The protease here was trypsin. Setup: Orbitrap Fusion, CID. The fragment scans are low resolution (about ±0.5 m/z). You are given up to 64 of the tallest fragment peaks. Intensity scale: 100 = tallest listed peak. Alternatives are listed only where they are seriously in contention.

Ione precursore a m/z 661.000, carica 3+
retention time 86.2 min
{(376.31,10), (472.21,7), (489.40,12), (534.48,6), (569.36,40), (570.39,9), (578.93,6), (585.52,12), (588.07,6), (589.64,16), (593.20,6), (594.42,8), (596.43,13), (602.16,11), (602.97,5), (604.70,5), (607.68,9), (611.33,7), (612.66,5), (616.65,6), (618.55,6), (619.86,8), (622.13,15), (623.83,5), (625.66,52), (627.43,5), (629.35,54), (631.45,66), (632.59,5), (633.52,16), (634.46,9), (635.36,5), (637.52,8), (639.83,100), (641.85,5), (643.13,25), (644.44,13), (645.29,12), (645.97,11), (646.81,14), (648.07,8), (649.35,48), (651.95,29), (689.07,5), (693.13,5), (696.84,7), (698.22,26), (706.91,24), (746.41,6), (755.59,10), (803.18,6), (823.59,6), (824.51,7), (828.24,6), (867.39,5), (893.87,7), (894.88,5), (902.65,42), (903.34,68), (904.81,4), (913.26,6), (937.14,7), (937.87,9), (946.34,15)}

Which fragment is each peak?
472.21 [y5+]; 585.52 [y6+ +I]; 828.24 [y8+ +QD]; 706.91 [y13++]; 569.36 [b3+ +[+229.1629]-EPL]; 755.59 [b11++]; 867.39 [b13++ +HS]; 903.34 [b14++ +A]; 946.34 [b15++ +S]; 570.39 [b3+ isotope]

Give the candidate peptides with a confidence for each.
[+229.1629]-EPLPPFENQDIHSASA
Estimated confidence: 99%
Runners-up: none

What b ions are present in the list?
b3, b11, b13, b14 and b15.

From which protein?
Phosphatidate phosphatase LPIN1 (LPIN1, Q14693), residues 875 to 890.

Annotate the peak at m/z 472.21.
Peak at m/z 472.21, assigned y5+: the last 5 residues (HSASA), charge 1+.